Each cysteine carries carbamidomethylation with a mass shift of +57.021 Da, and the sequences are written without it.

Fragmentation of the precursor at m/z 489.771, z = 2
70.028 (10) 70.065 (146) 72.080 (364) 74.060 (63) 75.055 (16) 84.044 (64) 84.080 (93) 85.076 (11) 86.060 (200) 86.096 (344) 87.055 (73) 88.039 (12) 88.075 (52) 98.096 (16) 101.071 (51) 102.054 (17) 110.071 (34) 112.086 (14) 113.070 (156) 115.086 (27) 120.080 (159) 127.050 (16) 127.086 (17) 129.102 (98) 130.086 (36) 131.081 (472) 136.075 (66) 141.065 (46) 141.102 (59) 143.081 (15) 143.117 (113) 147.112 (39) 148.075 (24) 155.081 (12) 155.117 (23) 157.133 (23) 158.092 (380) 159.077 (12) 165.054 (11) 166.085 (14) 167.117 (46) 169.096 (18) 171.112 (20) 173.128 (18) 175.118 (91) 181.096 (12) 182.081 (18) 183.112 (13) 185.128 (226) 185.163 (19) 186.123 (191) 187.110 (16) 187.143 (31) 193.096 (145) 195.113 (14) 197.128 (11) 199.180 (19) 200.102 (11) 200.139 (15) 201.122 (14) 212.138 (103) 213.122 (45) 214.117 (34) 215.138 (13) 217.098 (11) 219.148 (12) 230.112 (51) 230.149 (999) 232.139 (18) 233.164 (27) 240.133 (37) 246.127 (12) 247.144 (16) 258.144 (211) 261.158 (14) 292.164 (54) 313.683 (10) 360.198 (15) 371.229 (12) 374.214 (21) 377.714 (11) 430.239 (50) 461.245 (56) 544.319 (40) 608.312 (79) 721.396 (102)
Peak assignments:
y1+: 175.118
y3+: 374.214
y4+: 461.245
y5+: 608.312
y6+: 721.396
b2+: 258.144
b3+: 371.229
y1-NH3+: 158.092
b2-H2O+: 240.133
a2+: 230.149
imm E-H2O: 84.044
imm K-NH3: 84.080
imm L/I: 86.096
imm Q: 101.071
imm E: 102.054
imm R-NH3: 112.086
imm F: 120.080
First choice: KEIFSAQR
Certainty: probable
Modifications: none; Matched intensity: 43%; Precursor neutral mass: 977.527 Da

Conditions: The enzyme used for digestion was trypsin. Fragmentation mode: HCD.